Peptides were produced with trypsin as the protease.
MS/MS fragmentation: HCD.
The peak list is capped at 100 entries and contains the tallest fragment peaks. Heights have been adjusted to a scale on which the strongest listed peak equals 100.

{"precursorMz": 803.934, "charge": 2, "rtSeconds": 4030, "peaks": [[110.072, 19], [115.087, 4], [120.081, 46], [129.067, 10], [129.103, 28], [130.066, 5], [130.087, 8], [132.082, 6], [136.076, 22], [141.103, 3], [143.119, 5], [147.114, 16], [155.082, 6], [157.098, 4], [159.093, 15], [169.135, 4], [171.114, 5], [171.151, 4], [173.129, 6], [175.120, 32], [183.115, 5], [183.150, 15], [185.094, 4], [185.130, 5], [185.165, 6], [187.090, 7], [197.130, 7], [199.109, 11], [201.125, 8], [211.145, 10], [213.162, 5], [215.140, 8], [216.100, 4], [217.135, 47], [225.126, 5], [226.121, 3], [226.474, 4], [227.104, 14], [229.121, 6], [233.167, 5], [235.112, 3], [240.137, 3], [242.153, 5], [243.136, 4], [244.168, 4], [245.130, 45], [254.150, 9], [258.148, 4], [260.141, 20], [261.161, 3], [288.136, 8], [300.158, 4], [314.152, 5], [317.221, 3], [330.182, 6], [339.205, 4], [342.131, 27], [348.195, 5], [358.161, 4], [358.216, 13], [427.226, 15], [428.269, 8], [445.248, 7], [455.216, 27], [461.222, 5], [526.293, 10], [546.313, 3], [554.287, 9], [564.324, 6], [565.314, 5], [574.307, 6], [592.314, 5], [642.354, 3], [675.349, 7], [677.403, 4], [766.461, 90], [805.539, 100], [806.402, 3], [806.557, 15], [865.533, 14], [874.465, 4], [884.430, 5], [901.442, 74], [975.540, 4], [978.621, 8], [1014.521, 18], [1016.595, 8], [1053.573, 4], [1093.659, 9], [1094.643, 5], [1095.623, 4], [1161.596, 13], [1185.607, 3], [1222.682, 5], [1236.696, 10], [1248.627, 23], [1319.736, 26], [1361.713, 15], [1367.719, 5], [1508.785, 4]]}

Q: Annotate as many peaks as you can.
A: 159.093 imm(W); 175.120 y1+; 254.150 PVG internal; 260.141 a2+; 288.136 b2+; 339.205 PLQ internal; 342.131 PED internal; 358.161 EDL internal; 428.269 y4+; 455.216 PEDL internal; 554.287 PEDLV internal; 766.461 y7+; 865.533 y8+; 978.621 y9+; 1093.659 y10+; 1161.596 b10-H2O+; 1222.682 y11+; 1319.736 y12+

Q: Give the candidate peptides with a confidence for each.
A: TWPEDLVPLQPVGR (98%)

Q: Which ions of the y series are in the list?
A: y1, y4, y7, y8, y9, y10, y11 and y12.

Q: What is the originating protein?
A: Catalase (CAT3, A0A3B6QCE4), residues 292 to 305; number of other genes with the same peptide: 3.